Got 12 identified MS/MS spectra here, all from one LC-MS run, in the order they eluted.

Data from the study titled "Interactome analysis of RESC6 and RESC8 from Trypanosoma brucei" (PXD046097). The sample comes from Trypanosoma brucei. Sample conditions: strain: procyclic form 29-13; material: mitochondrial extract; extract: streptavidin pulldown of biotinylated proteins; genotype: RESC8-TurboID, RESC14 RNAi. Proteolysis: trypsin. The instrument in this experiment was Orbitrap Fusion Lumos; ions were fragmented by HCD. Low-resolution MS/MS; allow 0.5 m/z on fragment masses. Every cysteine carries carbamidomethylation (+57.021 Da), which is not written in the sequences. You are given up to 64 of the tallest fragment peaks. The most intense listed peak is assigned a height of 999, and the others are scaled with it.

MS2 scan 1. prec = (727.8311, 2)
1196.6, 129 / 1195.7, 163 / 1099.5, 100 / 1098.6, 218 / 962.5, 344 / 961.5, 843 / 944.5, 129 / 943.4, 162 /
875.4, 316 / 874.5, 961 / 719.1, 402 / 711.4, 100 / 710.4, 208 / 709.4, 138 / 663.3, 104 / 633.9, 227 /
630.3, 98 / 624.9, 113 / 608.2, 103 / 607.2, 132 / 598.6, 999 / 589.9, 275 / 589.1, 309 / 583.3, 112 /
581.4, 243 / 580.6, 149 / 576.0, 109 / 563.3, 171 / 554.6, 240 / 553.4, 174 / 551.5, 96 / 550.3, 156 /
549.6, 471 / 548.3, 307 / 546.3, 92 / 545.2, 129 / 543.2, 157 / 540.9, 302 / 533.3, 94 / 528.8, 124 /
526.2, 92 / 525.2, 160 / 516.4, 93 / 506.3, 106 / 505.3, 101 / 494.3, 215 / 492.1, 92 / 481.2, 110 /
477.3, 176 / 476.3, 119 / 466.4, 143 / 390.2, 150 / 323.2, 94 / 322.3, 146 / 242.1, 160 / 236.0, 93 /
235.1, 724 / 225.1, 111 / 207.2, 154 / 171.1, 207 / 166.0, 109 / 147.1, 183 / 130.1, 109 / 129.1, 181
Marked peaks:
147.1 → y1 +K
390.2 → y4 +GGE
477.3 → y5 +S
548.3 → y6 +A
663.3 → y7 +D
874.5 → y9 +PN
961.5 → y10 +S
1098.6 → y11 +H
549.6 → y11++
1195.7 → y12 +P
598.6 → y12++
633.9 → y13++ +A
494.3 → b5
581.4 → b6 +S
129.1 → y1-H2O
540.9 → y11-H2O++
171.1 → b2-H2O
242.1 → b3-H2O
476.3 → b5-H2O
563.3 → b6-H2O
466.4 → a5
553.4 → a6
719.1 → p-H2O++
875.4 → y9 isotope
962.5 → y10 isotope
1099.5 → y11 isotope
1196.6 → y12 isotope
Potential peptides:
1. TSAPHSPNDASGGEK (99%)
PTMs: none
Mass error: +3.0 ppm
Organism: Trypanosoma brucei

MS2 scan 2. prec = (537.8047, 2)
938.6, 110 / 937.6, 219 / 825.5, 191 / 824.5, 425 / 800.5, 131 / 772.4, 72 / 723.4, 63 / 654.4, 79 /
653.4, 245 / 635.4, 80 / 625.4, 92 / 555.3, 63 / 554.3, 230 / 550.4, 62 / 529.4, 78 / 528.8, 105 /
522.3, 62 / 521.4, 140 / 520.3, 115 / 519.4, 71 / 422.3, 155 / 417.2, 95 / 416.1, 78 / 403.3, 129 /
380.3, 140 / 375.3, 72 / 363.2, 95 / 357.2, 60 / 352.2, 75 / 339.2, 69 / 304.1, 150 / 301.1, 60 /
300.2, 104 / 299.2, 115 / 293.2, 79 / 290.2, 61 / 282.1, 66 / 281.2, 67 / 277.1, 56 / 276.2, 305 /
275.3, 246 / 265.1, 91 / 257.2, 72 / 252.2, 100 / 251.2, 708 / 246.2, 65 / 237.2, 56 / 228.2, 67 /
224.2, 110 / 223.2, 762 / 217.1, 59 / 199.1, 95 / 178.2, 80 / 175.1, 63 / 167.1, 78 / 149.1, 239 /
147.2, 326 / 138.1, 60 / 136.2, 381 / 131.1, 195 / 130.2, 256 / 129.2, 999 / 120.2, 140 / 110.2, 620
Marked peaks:
147.2 → y1 +K
275.3 → y2 +K
422.3 → y3 +F
521.4 → y4 +V
723.4 → y6 +SD
824.5 → y7 +T
937.6 → y8 +L
251.2 → b2 +HL
352.2 → b3 +T
554.3 → b5 +SD
653.4 → b6 +V
800.5 → b7 +F
129.2 → y1-H2O
257.2 → y2-H2O
635.4 → b6-H2O
223.2 → a2
625.4 → a6
772.4 → a7
528.8 → p-H2O++
120.2 → imm F
522.3 → y4 isotope
555.3 → b5 isotope
654.4 → b6 isotope
825.5 → y7 isotope
938.6 → y8 isotope
Potential peptides:
1. HLTSDVFKK (99%)
PTMs: none
Mass error: +7.3 ppm

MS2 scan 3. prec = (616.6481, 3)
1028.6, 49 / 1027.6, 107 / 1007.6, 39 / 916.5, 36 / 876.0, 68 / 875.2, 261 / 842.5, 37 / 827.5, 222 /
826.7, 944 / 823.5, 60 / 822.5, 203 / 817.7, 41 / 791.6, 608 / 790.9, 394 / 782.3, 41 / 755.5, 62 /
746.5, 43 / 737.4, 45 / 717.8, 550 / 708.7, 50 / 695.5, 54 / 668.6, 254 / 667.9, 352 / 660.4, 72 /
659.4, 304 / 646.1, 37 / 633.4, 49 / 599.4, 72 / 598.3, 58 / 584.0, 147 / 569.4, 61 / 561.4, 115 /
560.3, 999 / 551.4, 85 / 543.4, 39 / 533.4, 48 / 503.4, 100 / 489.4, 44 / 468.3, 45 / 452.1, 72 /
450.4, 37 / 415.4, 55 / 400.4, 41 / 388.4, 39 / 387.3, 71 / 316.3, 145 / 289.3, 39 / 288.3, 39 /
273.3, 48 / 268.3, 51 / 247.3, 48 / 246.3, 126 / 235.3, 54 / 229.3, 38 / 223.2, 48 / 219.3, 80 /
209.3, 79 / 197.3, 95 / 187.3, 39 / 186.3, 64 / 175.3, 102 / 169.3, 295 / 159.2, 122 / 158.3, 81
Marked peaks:
175.3 → y1 +R
489.4 → y5
746.5 → y7 +EQ
560.3 → y10++ +SER
667.9 → y12++ +TD
717.8 → y13++ +V
790.9 → y14++ +F
826.7 → y15++ +A
875.2 → y16++ +P
584.0 → y16+++
197.3 → b2 +VP
268.3 → b3 +A
415.4 → b4 +F
599.4 → y6-H2O
169.3 → a2
Potential peptides:
1. VPAFVTDSEREQTVGGR (99%)
PTMs: none
Mass error: +2.8 ppm
Organism: Trypanosoma brucei

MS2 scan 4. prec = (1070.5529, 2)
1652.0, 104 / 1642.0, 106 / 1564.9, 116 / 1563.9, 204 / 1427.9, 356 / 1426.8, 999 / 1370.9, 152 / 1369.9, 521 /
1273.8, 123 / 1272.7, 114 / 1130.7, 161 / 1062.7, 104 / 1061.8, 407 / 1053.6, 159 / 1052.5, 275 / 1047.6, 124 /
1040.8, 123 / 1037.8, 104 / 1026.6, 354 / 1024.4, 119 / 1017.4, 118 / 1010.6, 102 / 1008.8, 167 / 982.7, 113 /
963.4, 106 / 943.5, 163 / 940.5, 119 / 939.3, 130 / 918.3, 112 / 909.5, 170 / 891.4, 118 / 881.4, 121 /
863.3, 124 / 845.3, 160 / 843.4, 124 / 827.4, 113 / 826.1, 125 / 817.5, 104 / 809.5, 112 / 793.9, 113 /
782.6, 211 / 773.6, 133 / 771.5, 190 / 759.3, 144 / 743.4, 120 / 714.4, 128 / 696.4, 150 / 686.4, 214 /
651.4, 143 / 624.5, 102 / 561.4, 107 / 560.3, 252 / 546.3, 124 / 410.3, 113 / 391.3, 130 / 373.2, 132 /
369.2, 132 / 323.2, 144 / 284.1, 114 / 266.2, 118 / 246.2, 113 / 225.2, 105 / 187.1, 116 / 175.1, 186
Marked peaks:
175.1 → y1 +R
373.2 → y3 +TP
1130.7 → y10
1272.7 → y12 +AA
1369.9 → y13 +P
1426.8 → y14 +G
1563.9 → y15 +H
782.6 → y15++
714.4 → b7
771.5 → b8 +G
1010.6 → b11 +PAA
696.4 → b7-H2O
1652.0 → b17-NH3
391.3 → a4
686.4 → a7
743.4 → a8
826.1 → y16++ or b17-H2O++
1061.8 → p-H2O++
1370.9 → y13 isotope
1427.9 → y14 isotope
1564.9 → y15 isotope
Potential peptides:
1. VGVYASHGPAATNALCVVTPR (90%)
PTMs: only the fixed ones
Mass error: +0.8 ppm
Organism: Trypanosoma brucei

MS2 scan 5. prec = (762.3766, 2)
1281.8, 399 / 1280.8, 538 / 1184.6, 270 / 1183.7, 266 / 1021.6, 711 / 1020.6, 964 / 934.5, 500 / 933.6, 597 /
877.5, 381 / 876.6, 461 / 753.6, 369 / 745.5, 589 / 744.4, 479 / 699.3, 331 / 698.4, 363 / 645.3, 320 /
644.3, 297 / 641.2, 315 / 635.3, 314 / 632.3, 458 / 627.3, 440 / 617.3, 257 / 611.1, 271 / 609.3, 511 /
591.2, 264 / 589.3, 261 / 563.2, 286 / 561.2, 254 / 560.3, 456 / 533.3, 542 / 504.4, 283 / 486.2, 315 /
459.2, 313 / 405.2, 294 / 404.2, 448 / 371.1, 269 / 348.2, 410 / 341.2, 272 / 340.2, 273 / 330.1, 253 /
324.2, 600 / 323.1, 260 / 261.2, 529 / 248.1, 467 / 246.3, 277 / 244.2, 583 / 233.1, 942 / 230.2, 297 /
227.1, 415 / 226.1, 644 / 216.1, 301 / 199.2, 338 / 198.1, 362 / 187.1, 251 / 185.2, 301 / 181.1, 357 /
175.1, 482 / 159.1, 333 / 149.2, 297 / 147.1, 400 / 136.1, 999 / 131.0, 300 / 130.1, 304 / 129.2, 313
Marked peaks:
147.1 → y1 +K
248.1 → y2 +T
404.2 → y4 +GV
533.3 → y5 +E
632.3 → y6 +V
876.6 → y8 +PF
933.6 → y9 +G
1020.6 → y10 +S
1183.7 → y11 +Y
1280.8 → y12 +P
698.4 → y13++ +D
244.2 → b2 +QD
504.4 → b4 +PY
591.2 → b5 +S
745.5 → b7 +GP
129.2 → y1-H2O
230.2 → y2-H2O
330.1 → y3-NH3
226.1 → b2-H2O
323.1 → b3-H2O
324.2 → b3-NH3
486.2 → b4-H2O
216.1 → a2
563.2 → a5
753.6 → p-H2O++
136.1 → imm Y
1021.6 → y10 isotope
1281.8 → y12 isotope
Potential peptides:
1. QDPYSGPFVEGVTK (99%)
PTMs: none
Mass error: +5.4 ppm
Organism: Trypanosoma brucei

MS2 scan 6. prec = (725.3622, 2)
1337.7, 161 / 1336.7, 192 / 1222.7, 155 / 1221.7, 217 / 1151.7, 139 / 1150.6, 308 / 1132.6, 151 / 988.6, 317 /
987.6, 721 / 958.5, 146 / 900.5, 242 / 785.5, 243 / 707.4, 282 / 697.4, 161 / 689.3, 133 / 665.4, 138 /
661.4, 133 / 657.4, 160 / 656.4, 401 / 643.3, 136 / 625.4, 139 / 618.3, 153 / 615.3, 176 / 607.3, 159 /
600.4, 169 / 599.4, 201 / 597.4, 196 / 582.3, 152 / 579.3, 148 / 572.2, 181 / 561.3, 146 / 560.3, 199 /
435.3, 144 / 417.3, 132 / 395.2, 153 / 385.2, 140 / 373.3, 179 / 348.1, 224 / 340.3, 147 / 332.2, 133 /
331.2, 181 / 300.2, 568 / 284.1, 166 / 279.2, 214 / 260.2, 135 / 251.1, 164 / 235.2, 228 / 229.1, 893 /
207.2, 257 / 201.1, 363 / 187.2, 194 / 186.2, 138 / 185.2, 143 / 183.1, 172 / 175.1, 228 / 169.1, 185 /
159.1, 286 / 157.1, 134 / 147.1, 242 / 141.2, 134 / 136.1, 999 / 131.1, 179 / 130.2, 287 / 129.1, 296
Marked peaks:
147.1 → y1 +K
260.2 → y2 +L
373.3 → y3 +L
599.4 → y5 +PE
656.4 → y6 +G
785.5 → y7 +E
900.5 → y8 +D
987.6 → y9 +S
1150.6 → y10 +Y
1221.7 → y11 +A
1336.7 → y12 +D
229.1 → b2 +ID
300.2 → b3 +A
665.4 → b6 +YSD
129.1 → y1-H2O
1132.6 → y10-H2O
201.1 → a2
435.3 → a4
136.1 → imm Y
657.4 → y6 isotope
988.6 → y9 isotope
1151.7 → y10 isotope
1222.7 → y11 isotope
1337.7 → y12 isotope
Potential peptides:
1. IDAYSDEGPELLK (99%)
PTMs: none
Mass error: +4.4 ppm
Organism: Trypanosoma brucei

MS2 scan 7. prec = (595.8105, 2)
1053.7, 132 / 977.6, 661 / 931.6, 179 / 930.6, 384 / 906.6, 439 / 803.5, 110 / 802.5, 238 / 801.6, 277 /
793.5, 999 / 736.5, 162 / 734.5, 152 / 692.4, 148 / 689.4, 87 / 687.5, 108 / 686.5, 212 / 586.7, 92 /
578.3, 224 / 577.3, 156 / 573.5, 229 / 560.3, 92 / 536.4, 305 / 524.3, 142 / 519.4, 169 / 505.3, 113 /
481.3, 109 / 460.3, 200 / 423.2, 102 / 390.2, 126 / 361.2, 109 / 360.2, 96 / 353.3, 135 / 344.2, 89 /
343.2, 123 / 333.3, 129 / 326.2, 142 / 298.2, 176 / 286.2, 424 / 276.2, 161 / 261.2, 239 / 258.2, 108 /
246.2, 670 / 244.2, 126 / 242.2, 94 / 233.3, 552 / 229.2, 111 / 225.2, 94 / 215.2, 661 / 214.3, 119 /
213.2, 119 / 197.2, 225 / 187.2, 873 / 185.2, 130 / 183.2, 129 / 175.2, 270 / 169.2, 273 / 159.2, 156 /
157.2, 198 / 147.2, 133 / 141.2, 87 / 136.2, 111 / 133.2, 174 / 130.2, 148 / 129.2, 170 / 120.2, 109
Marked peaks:
175.2 → y1 +R
246.2 → y2 +A
361.2 → y3 +D
460.3 → y4 +V
573.5 → y5 +I
686.5 → y6 +L
801.6 → y7 +D
930.6 → y8 +E
261.2 → b2 +M(+15.99)L
390.2 → b3 +E
505.3 → b4 +D
157.2 → y1-H2O
229.2 → y2-NH3
343.2 → y3-H2O
233.3 → a2
586.7 → p-H2O++
687.5 → y6 isotope
931.6 → y8 isotope
Potential peptides:
1. M(+15.99)LEDLIVDAR (99%)
PTMs: oxidation on M1
Mass error: +4.3 ppm
Organism: Trypanosoma brucei

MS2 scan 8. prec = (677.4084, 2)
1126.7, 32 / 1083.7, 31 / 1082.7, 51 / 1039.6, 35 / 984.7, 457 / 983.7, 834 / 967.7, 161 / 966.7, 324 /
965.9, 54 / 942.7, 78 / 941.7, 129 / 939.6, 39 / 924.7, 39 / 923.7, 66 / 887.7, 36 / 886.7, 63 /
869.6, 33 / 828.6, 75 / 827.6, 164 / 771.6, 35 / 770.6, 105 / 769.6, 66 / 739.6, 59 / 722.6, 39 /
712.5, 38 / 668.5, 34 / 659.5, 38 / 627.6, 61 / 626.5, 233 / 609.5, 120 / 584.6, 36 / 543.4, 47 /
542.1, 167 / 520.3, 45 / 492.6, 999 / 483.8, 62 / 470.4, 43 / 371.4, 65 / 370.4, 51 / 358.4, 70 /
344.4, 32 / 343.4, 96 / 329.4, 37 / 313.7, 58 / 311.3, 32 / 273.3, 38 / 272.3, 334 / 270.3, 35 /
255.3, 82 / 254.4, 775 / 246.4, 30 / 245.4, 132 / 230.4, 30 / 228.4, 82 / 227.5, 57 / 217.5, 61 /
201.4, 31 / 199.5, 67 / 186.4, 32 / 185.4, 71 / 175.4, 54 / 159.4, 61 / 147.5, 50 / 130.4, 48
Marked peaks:
626.5 → y5
739.6 → y6 +L
370.4 → y6++
886.7 → y7 +F
983.7 → y8 +P
492.6 → y8++
159.4 → b2 +AS
371.4 → b4 +LV
609.5 → y5-NH3
722.6 → y6-NH3
869.6 → y7-NH3
966.7 → y8-NH3
343.4 → a4
254.4 → b3-H2O or y2-H2O
272.3 → y2 or b3
542.1 → y9++ or b10++
668.5 → p-H2O++
627.6 → y5 isotope
887.7 → y7 isotope
967.7 → y8-NH3 isotope
984.7 → y8 isotope
Potential peptides:
1. ASLVPFLPTRPR (99%)
PTMs: none
Mass error: +6.9 ppm
Organism: Trypanosoma brucei

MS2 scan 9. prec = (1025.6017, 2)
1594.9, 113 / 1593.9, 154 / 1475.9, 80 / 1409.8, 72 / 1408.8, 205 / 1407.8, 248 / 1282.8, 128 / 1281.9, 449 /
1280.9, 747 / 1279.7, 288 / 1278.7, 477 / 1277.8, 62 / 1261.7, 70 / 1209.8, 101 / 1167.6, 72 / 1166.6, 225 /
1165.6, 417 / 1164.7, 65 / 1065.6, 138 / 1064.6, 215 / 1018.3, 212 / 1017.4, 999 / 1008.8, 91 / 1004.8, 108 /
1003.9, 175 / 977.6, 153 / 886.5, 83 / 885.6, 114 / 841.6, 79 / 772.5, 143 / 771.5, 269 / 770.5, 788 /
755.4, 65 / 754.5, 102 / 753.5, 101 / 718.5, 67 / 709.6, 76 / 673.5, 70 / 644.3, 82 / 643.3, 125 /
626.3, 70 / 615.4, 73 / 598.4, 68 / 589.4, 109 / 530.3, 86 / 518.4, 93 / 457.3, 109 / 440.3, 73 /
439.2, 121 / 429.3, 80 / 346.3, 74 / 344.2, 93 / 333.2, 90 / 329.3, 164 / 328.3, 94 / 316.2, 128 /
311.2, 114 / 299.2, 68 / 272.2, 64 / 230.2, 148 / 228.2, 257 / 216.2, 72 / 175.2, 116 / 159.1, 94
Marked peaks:
175.2 → y1 +R
615.4 → y6
1209.8 → y12
1280.9 → y13 +A
770.5 → b7
1164.7 → b11
1277.8 → b12 +L
272.2 → y2-NH3
753.5 → b7-NH3
228.2 → a2
1407.8 → a14
1017.4 → p-NH3++
771.5 → b7 isotope
1281.9 → y13 isotope
Potential peptides:
1. RVIQTGDAPLILTGAAALNR (90%)
PTMs: none
Mass error: +9.4 ppm
Organism: Trypanosoma brucei

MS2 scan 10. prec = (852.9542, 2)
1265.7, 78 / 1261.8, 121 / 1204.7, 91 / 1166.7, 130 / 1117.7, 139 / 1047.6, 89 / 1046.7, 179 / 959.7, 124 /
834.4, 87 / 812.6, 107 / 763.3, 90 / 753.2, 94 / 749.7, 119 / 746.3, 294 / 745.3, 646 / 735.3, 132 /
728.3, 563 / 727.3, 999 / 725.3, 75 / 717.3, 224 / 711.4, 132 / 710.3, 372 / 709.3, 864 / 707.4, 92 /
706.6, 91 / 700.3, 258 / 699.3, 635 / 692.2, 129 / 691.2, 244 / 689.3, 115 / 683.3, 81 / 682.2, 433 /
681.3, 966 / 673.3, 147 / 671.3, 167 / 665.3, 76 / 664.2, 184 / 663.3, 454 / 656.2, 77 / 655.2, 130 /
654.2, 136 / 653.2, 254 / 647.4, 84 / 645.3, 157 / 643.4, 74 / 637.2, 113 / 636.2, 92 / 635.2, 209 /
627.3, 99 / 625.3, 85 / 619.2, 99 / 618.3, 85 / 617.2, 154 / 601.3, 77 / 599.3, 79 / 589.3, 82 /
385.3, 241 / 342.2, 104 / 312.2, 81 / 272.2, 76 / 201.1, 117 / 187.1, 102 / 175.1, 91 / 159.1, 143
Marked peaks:
175.1 → y1 +R
385.3 → y3 +PL
812.6 → y7
959.7 → y8 +F
1046.7 → y9 +S
1117.7 → y10 +A
1204.7 → y11 +S
1261.8 → y12 +G
312.2 → b3-H2O
201.1 → a2
1047.6 → y9 isotope
Potential peptides:
1. EVTNGSASFTLNVPLR (90%)
PTMs: none
Mass error: +5.6 ppm
Organism: Trypanosoma brucei

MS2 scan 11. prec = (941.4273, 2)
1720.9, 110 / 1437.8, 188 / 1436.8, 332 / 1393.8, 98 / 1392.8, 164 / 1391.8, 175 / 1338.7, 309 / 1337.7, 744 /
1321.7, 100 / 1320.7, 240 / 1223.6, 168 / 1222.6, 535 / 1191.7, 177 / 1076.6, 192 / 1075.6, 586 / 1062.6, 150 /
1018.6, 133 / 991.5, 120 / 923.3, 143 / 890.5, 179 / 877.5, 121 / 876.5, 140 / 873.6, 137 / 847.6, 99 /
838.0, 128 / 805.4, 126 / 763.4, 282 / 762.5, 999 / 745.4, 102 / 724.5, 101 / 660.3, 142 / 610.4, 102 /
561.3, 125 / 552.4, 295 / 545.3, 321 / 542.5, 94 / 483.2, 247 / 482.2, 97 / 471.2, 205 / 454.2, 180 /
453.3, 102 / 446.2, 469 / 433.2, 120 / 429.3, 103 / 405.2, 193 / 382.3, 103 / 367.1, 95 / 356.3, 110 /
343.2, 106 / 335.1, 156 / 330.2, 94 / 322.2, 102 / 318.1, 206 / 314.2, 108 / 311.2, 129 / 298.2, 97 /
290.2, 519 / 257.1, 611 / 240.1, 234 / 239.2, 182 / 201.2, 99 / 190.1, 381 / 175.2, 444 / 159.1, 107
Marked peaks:
175.2 → y1 +R
405.2 → y3 +DD
552.4 → y4 +F
762.5 → y6 +PI
890.5 → y7 +Q
1018.6 → y8 +Q
1075.6 → y9 +G
1222.6 → y10 +F
1337.7 → y11 +D
1436.8 → y12 +V
190.1 → b1 +(+42.01)-M(+15.99)
318.1 → b2 +Q
446.2 → b3 +Q
545.3 → b4 +V
660.3 → b5 +D
745.4 → y6-NH3
873.6 → y7-NH3
1320.7 → y11-NH3
429.3 → b3-NH3
290.2 → a2 or y2
763.4 → y6 isotope
1076.6 → y9 isotope
1223.6 → y10 isotope
1321.7 → y11-NH3 isotope
1338.7 → y11 isotope
1437.8 → y12 isotope
Potential peptides:
1. (+42.01)-M(+15.99)QQVDFGQQPIFDDR (99%)
PTMs: acetylation on the N-terminus and oxidation on M1
Mass error: +2.0 ppm
Organism: Trypanosoma brucei

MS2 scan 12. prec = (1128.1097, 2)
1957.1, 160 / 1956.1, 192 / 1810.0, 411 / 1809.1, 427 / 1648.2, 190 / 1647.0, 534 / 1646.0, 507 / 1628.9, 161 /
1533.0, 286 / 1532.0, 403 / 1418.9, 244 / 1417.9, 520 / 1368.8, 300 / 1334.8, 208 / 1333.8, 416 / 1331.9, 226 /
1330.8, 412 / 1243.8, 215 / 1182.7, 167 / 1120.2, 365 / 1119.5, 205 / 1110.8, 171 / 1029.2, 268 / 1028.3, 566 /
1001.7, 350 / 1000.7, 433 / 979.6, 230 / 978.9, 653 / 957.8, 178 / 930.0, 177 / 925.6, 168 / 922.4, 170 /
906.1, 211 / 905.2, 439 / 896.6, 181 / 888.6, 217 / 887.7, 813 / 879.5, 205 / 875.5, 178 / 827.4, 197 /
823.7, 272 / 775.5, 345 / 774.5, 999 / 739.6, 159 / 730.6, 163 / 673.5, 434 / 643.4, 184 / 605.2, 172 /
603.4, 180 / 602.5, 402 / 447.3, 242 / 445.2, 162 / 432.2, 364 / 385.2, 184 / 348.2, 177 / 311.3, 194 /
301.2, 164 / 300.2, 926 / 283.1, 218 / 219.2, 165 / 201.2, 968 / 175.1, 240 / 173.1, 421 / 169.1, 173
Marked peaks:
175.1 → y1 +R
432.2 → y4 +GSL
602.5 → y6 +GI
673.5 → y7 +A
774.5 → y8 +T
887.7 → y9 +I
1000.7 → y10 +L
1243.8 → y12 +DK
1330.8 → y13 +S
1417.9 → y14 +S
1532.0 → y15 +N
1646.0 → y16 +N
823.7 → y16++
1809.1 → y17 +Y
905.2 → y17++
1956.1 → y18 +F
978.9 → y18++
1028.3 → y19++ +V
201.2 → b2 +TV
300.2 → b3 +V
447.3 → b4 +F
925.6 → b8
1368.8 → b12
1110.8 → y11-H2O
1628.9 → y16-NH3
173.1 → a2
1119.5 → p-H2O++
603.4 → y6 isotope
775.5 → y8 isotope
888.6 → y9 isotope
1001.7 → y10 isotope
1331.9 → y13 isotope
1418.9 → y14 isotope
1533.0 → y15 isotope
1647.0 → y16 isotope
1810.0 → y17 isotope
1957.1 → y18 isotope
Potential peptides:
1. TVVFYNNSSDKLITAGIGSLR (99%)
PTMs: none
Mass error: +4.0 ppm
Organism: Trypanosoma brucei